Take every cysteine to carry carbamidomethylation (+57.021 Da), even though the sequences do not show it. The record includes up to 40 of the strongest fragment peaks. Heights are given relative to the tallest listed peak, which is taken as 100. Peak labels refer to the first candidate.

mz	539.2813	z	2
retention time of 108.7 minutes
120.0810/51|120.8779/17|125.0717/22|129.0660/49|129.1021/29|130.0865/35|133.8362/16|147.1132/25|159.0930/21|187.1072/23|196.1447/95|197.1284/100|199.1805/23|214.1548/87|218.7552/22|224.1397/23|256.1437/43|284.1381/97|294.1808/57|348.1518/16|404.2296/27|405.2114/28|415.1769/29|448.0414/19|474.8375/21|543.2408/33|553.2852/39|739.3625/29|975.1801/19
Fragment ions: 147.11 y1 | 294.18 y2 | 553.29 y4 | 739.36 y5 | 129.10 y1-H2O | 130.09 y1-NH3 | 404.23 y3-H2O | 405.21 y3-NH3 | 224.14 b2-H2O | 214.15 a2 | 415.18 internal-PWM | 543.24 internal-PWMQ | 120.08 F immonium | 159.09 W immonium
Candidate peptides:
  QLPWMQFK [0.99]
Theoretical neutral mass: 1076.5477 Da; Protein: Lipoprotein (PMI3692, B4EXP2); Observed mass: 1076.548 Da; Residues whose order the peaks leave open: Q1-P3, M5-Q6

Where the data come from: The study's record names Candida albicans and Proteus mirabilis HI4320. Sample conditions: strain: HI4320; medium: KBM cell culture medium; treatment: none (unconditioned medium); time: 5 h. The protein sample was treated with trypsin for digestion. These spectra were measured on Q Exactive HF.